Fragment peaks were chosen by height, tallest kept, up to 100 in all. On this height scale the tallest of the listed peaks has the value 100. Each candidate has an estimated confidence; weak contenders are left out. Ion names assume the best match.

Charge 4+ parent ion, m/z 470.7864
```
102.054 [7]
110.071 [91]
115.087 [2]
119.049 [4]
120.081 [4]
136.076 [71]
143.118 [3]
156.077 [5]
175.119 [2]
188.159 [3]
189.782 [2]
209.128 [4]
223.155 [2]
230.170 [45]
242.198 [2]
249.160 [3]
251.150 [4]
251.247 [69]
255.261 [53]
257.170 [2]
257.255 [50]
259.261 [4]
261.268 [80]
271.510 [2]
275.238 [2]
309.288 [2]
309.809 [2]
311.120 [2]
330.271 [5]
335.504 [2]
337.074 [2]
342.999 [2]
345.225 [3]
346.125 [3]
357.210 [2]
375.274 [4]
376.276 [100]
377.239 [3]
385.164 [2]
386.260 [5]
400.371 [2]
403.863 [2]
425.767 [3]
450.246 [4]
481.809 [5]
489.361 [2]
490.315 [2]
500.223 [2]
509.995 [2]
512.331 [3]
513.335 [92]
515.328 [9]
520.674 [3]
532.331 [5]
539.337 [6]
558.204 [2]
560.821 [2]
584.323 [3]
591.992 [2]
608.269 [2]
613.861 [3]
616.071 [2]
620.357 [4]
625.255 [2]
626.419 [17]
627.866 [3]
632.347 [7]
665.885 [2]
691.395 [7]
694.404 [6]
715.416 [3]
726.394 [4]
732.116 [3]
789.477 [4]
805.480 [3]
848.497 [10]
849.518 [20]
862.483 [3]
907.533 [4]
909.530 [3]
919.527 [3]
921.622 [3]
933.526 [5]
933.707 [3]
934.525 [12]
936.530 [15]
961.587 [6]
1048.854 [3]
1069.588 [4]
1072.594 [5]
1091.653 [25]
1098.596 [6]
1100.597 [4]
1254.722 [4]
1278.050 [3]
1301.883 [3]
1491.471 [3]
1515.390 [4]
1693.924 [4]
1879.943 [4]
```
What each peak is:
- y1+ +K(+229.16), 376.276
- y2+ +H, 513.335
- y2++, 257.170
- y3+ +L, 626.419
- y4+ +Y, 789.477
- b1+ +(+229.16)-F, 377.239
- b3+ +K(+229.16)D, 849.518
- b4++ +L, 481.809
- b5+ +E, 1091.653
- b6+ +Y, 1254.722
- b6++, 627.866
- int. LH-CO, 223.155
- int. LH, 251.150
- int. K(+229.16)DLE, 715.416
- imm E, 102.054
- imm H, 110.071
- imm F, 120.081
- imm Y, 136.076
- whole tag, 230.170
Putative peptide: (+229.16)-FK(+229.16)DLEYLHK(+229.16) (0.99)
Modifications: a TMT 6/10/11-plex tag on the N-terminus, a TMT 6/10/11-plex tag on K2 and a TMT 6/10/11-plex tag on K9
Error: -0.6 ppm
Intensity explained: 48%
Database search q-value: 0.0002
Protein match: Obg-like ATPase 1 (MGAL_10B076908, A0A8B6FBK7)
Location: 120-128
Neutral mass: 1879.116 Da
Order not shown by the fragments: K2-D3

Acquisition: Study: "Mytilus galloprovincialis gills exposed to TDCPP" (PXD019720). Sample: Mytilus galloprovincialis. The digesting enzyme was trypsin. The instrument used was LTQ Orbitrap Elite.